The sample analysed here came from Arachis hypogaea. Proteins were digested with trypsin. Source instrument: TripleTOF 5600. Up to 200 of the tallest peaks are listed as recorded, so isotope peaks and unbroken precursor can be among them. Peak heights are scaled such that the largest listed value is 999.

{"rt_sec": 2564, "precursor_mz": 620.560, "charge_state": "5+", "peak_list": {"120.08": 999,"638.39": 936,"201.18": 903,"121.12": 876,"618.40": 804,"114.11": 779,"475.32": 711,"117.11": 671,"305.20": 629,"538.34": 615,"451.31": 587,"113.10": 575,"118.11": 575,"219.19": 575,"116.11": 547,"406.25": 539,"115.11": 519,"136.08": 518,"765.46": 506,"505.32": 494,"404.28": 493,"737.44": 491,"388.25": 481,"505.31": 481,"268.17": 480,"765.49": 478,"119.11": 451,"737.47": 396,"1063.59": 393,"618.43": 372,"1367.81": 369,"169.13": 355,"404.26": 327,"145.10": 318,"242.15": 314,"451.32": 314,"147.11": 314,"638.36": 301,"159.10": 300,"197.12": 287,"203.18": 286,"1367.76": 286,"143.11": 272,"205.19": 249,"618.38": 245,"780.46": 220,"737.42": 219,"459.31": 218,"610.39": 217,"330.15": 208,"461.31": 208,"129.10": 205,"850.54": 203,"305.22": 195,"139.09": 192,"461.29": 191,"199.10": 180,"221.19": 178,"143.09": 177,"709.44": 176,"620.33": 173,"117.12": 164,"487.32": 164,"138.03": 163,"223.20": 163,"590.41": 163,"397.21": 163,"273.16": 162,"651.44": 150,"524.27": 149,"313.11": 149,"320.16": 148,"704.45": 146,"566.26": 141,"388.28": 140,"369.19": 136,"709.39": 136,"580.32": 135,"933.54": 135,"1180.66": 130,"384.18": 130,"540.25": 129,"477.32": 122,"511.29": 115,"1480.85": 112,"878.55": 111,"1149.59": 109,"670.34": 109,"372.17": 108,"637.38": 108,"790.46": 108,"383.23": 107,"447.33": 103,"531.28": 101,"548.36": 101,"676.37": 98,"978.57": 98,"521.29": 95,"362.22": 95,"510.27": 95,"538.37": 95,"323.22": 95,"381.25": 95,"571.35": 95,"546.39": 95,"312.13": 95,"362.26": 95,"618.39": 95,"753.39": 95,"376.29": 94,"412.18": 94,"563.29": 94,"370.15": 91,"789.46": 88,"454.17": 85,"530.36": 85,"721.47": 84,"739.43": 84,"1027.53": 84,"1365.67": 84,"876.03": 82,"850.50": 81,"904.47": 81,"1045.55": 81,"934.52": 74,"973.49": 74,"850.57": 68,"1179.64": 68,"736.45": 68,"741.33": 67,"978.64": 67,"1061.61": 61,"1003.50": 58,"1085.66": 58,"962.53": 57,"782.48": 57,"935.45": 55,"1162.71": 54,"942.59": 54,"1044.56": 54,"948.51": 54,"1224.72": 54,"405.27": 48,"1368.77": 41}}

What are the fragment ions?
451.32 is y1, 709.39 is y3, 571.35 is y4++, 381.25 is y4+++, 1367.81 is y6, 1480.85 is y7, 790.46 is y8++, 404.28 is b1, 475.32 is b2, 638.39 is b3, 737.44 is b4, 850.54 is b5, 978.57 is b6, 1179.64 is b9, 376.29 is a1, 447.33 is a2, 610.39 is a3, 709.44 is a4, 242.15 is internal AGI, 330.15 is internal QGSG, 136.08 is Imm-Y, 113.10 is reporter ion, 114.11 is reporter ion, 115.11 is reporter ion, 116.11 is reporter ion, 117.11 is reporter ion, 117.12 is reporter ion, 118.11 is reporter ion, 119.11 is reporter ion, 121.12 is reporter ion

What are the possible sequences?
- (itraq8)-VAYVLQGSGVAGIVLPEK(itraq8)EEK(itraq8) (confidence 98%)

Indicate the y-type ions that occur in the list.
y1, y3, y4, y6, y7 and y8.

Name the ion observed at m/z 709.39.
m/z 709.39 is y3: the last 3 residues (EEK), charge 1+.

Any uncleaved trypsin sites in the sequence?
1 in total, after K18.

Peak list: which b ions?
b1, b2, b3, b4, b5, b6 and b9.